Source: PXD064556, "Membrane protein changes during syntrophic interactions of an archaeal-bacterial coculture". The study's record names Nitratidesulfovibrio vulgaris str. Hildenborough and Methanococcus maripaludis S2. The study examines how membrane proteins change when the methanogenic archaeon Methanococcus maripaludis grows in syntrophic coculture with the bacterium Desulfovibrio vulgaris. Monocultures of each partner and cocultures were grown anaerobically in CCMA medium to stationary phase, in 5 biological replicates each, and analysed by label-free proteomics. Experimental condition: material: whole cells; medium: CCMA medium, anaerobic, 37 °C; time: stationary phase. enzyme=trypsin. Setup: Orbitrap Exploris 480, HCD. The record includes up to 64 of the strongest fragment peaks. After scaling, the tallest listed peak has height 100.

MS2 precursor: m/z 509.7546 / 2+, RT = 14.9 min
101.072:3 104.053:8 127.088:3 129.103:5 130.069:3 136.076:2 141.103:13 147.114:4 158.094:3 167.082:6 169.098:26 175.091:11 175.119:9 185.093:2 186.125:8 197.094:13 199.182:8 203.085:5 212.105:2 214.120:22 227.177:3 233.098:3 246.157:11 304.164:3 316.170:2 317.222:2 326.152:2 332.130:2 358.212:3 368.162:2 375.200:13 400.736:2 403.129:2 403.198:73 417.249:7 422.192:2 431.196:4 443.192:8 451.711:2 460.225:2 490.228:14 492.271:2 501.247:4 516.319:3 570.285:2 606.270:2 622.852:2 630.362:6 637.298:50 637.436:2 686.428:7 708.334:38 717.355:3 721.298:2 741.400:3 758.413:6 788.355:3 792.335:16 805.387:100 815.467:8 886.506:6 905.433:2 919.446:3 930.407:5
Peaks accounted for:
175.119,y1+
246.157,y2+
375.200,y3+
490.228,y4+
637.298,y5+
708.334,y6+
805.387,y7+
403.198,y7++
214.120,b2+
158.094,y1-NH3+
788.355,y7-NH3+
197.094,b2-NH3+
186.125,a2+
141.103,int. PA-CO
169.098,int. PA
212.105,int. NP
431.196,int. PAFD
Putative peptide: VNPAFDEAR (very strong)
Mods: none
Bond coverage: 7 of 8
Order not fixed by the main ion series: V1-N2